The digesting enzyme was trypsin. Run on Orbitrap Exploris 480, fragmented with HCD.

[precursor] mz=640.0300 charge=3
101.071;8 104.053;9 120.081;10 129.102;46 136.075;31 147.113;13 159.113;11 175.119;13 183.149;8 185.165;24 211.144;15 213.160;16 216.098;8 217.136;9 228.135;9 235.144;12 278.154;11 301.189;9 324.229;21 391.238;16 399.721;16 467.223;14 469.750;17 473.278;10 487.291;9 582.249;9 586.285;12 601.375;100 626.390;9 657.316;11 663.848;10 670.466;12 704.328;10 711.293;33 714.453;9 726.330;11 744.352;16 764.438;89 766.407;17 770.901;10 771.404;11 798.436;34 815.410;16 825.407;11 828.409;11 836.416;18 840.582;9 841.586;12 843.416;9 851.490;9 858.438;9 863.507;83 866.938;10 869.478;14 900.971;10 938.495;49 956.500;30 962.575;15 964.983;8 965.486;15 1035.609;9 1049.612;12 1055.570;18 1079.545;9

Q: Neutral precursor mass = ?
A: M = (m/z − 1.00728) × 3 = 1917.068 Da.

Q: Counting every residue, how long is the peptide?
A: The peptide is 18 residues long.

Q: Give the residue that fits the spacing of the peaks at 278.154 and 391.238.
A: Gap of 113.084 observed, consistent with residue mass 113.084 for leucine or isoleucine (L/I).

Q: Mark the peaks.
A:
| m/z | ion |
|---|---|
| 104.053 | Imm-M |
| 129.102 | y1-18 |
| 136.075 | Imm-Y |
| 147.113 | y1 |
| 183.149 | internal PL-28 |
| 185.165 | a2 |
| 211.144 | internal PL |
| 213.160 | b2 |
| 278.154 | y2 |
| 301.189 | y5^2+ |
| 324.229 | b3-17 |
| 391.238 | y3 |
| 399.721 | b8^2+ |
| 469.750 | b10-18^2+ |
| 473.278 | y8-17^2+ |
| 487.291 | y4-17 |
| 601.375 | y5 |
| 626.390 | b6 |
| 764.438 | y6 |
| 798.436 | b8 |
| 863.507 | y7 |
| 869.478 | b9 |
| 938.495 | b10-18 |
| 956.500 | b10 |
| 962.575 | y8 |
| 1049.612 | y9 |
| 1055.570 | b11 |

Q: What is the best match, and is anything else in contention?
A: {"LVKGDLGDASVVYPLLMK": "99%"}

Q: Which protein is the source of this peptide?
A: UDP-glucose 4-epimerase (Amuc_1125, B2UR66), residues 48 to 65.